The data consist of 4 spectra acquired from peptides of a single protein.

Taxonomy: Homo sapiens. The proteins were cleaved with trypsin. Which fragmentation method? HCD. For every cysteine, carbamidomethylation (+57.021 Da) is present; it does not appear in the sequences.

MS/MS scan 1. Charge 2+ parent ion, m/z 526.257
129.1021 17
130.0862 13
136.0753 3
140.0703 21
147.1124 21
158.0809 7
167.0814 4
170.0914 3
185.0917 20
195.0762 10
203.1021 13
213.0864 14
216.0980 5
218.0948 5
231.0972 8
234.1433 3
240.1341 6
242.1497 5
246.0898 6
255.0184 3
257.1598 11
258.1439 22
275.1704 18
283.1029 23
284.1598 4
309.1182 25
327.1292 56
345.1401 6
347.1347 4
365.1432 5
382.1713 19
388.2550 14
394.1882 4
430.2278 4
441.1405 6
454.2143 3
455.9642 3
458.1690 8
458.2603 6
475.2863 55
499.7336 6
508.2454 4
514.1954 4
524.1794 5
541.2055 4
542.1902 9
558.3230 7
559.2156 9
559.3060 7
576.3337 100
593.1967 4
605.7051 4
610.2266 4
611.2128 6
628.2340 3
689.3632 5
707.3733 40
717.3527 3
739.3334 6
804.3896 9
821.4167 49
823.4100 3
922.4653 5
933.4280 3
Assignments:
* 147.1124 = y1
* 275.1704 = y2
* 388.2550 = y3
* 475.2863 = y4
* 576.3337 = y5
* 707.3733 = y6
* 821.4167 = y7
* 922.4653 = y8
* 231.0972 = b2
* 345.1401 = b3
* 129.1021 = y1-H2O
* 130.0862 = y1-NH3
* 257.1598 = y2-H2O
* 258.1439 = y2-NH3
* 458.2603 = y4-NH3
* 558.3230 = y5-H2O
* 559.3060 = y5-NH3
* 689.3632 = y6-H2O
* 804.3896 = y7-NH3
* 213.0864 = b2-H2O
* 327.1292 = b3-H2O
* 458.1690 = b4-H2O
* 559.2156 = b5-H2O
* 203.1021 = a2
* 216.0980 = internal TN
* 218.0948 = internal NM-CO
* 242.1497 = internal LQ
* 246.0898 = internal NM
* 347.1347 = internal TNM
* 430.2278 = internal TSLQ
Peptide candidates:
1. ETNMTSLQK (confidence 99%)

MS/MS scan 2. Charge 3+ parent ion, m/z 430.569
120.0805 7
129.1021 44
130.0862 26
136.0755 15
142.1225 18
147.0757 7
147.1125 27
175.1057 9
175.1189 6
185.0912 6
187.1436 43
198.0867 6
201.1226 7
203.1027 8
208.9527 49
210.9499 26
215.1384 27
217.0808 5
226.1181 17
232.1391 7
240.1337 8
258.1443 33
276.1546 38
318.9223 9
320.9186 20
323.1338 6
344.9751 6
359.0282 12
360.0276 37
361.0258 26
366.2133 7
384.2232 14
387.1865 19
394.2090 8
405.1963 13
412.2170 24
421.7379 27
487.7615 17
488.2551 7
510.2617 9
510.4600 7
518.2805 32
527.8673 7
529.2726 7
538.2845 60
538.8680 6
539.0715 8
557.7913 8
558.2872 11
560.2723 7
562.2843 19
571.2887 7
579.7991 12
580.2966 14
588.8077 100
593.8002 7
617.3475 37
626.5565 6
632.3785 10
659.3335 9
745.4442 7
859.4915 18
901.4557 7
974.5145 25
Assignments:
* 147.1125 = y1
* 276.1546 = y2
* 405.1963 = y3
* 203.1027 = y3 2+
* 518.2805 = y4
* 617.3475 = y5
* 745.4442 = y6
* 859.4915 = y7
* 974.5145 = y8
* 487.7615 = y8 2+
* 538.2845 = y9 2+
* 588.8077 = y10 2+
* 215.1384 = b2
* 129.1021 = y1-H2O
* 130.0862 = y1-NH3
* 258.1443 = y2-H2O
* 387.1865 = y3-H2O
* 421.7379 = y7-NH3 2+
* 579.7991 = y10-H2O 2+
* 580.2966 = y10-NH3 2+
* 187.1436 = a2
* 217.0808 = internal TD
Peptide candidates:
1. ITTDNKVIEEK (confidence 99%)

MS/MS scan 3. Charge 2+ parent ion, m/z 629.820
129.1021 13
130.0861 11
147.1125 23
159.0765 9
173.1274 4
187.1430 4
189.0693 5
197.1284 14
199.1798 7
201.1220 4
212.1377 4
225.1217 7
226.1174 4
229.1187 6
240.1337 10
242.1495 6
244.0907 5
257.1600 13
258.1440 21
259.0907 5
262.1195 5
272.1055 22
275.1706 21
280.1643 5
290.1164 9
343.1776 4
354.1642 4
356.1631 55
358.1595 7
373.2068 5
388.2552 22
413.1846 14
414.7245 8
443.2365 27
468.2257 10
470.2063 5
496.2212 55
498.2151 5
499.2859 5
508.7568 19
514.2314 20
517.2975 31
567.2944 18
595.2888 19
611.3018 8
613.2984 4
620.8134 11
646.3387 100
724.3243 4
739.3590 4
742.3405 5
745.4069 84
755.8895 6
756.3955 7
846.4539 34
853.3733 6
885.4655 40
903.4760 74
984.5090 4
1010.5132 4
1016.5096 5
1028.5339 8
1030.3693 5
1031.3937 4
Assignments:
* 147.1125 = y1
* 275.1706 = y2
* 388.2552 = y3
* 517.2975 = y4
* 646.3387 = y5
* 745.4069 = y6
* 373.2068 = y6 2+
* 846.4539 = y7
* 903.4760 = y8
* 225.1217 = b2
* 356.1631 = b3
* 413.1846 = b4
* 514.2314 = b5
* 613.2984 = b6
* 742.3405 = b7
* 129.1021 = y1-H2O
* 130.0861 = y1-NH3
* 257.1600 = y2-H2O
* 258.1440 = y2-NH3
* 499.2859 = y4-H2O
* 414.7245 = y7-H2O 2+
* 885.4655 = y8-H2O
* 443.2365 = y8-H2O 2+
* 1016.5096 = y9-H2O
* 508.7568 = y9-H2O 2+
* 496.2212 = b5-H2O
* 595.2888 = b6-H2O
* 724.3243 = b7-H2O
* 853.3733 = b8-H2O
* 197.1284 = a2
* 620.8134 = p-H2O 2+
* 159.0765 = internal GT
* 173.1274 = internal TV-CO
* 189.0693 = internal MG
* 201.1220 = internal TV
* 229.1187 = internal VE
* 242.1495 = internal LQ
* 259.0907 = internal EE
* 272.1055 = internal MGT-H2O
* 290.1164 = internal MGT
* 358.1595 = internal VEE
Peptide candidates:
1. [Gln->pyro-Glu]-QLMGTVEELQK (confidence 99%)

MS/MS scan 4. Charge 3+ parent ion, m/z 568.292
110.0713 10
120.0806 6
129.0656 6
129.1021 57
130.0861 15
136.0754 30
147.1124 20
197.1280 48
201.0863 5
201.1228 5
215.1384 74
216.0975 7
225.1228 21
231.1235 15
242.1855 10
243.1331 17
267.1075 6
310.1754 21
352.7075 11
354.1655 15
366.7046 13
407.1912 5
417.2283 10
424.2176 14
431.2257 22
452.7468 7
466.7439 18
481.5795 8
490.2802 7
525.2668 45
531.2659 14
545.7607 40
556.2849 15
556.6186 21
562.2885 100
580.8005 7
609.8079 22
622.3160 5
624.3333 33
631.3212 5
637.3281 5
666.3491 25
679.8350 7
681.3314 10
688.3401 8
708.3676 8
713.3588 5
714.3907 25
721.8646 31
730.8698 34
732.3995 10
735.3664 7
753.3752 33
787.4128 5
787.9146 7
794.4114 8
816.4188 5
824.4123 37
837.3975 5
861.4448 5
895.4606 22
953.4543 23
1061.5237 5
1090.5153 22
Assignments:
* 147.1124 = y1
* 310.1754 = y2
* 424.2176 = y3
* 525.2668 = y4
* 624.3333 = y5
* 753.3752 = y6
* 824.4123 = y7
* 953.4543 = y8
* 1090.5153 = y9
* 545.7607 = y9 2+
* 609.8079 = y10 2+
* 666.3491 = y11 2+
* 730.8698 = y12 2+
* 787.4128 = y13 2+
* 243.1331 = b2
* 129.1021 = y1-H2O
* 130.0861 = y1-NH3
* 407.1912 = y3-NH3
* 735.3664 = y6-H2O
* 721.8646 = y12-H2O 2+
* 225.1228 = b2-H2O
* 354.1655 = b3-H2O
* 732.3995 = b6-H2O
* 366.7046 = b6-H2O 2+
* 861.4448 = b7-H2O
* 431.2257 = b7-H2O 2+
* 466.7439 = b8-H2O 2+
* 1061.5237 = b9-H2O
* 531.2659 = b9-H2O 2+
* 580.8005 = b10-H2O 2+
* 631.3212 = b11-H2O 2+
* 688.3401 = b12-H2O 2+
* 215.1384 = a2
* 562.2885 = p-H2O 3+
* 201.0863 = internal EA
* 201.1228 = internal VT
* 216.0975 = internal TN
* 242.1855 = internal LK
* 267.1075 = internal HE
* 110.0713 = H immonium
* 136.0754 = Y immonium
* 787.9146 = y13 2+ M+1
Peptide candidates:
1. ELELKHEAEVTNYK (confidence 99%)

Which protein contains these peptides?
A-kinase anchor protein 9 (AKAP9, Q99996).